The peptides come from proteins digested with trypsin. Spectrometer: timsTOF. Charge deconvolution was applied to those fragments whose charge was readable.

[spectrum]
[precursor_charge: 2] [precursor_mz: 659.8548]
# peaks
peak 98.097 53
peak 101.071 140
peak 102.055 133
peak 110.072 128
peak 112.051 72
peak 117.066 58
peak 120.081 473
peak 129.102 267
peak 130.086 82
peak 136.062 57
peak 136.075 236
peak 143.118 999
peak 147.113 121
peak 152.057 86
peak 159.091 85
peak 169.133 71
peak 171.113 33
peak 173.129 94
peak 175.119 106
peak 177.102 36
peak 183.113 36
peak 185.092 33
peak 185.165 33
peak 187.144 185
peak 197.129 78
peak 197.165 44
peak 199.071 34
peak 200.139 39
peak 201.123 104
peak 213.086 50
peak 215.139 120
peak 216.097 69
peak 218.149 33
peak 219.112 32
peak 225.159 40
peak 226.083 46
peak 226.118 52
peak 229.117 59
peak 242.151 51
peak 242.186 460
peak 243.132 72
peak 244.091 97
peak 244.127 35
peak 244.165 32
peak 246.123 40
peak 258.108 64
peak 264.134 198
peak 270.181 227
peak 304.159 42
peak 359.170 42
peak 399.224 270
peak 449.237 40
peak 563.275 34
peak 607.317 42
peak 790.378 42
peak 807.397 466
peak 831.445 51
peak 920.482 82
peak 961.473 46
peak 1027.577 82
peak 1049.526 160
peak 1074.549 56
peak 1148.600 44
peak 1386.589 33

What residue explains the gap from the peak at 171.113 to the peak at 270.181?
Subtraction gives 99.068, which matches the residue mass of valine (V) (99.068).

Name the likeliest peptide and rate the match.
(cam)-IVEIPFNSTNK
Posterior probability: 90%

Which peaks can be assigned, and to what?
immonium E 102.055
immonium F 120.081
y1-H2O 129.102
y1-NH3 130.086
a1 143.118
y1 147.113
b1 171.113
VE-CO internal 201.123
EI-CO internal 215.139
TN internal 216.097
VE internal 229.117
a2 242.186
EI internal 243.132
y2-NH3 244.127
b2 270.181
PFN internal 359.170
b3 399.224
y4 449.237
y5 563.275
y7-NH3 790.378
y7 807.397
y8 920.482
y9 1049.526
y10 1148.600

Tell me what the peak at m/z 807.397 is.
That peak, m/z 807.397, is y7: the last 7 residues (PFNSTNK), charge 1+.

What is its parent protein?
Sodium/potassium-transporting ATPase subunit alpha-1 (Atp1a1, Q8VDN2), residues 477 to 487.

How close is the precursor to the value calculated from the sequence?
Theoretical m/z = 659.8537, thus error = +1.7 ppm.

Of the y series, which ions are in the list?
y1, y4, y5, y7, y8, y9 and y10.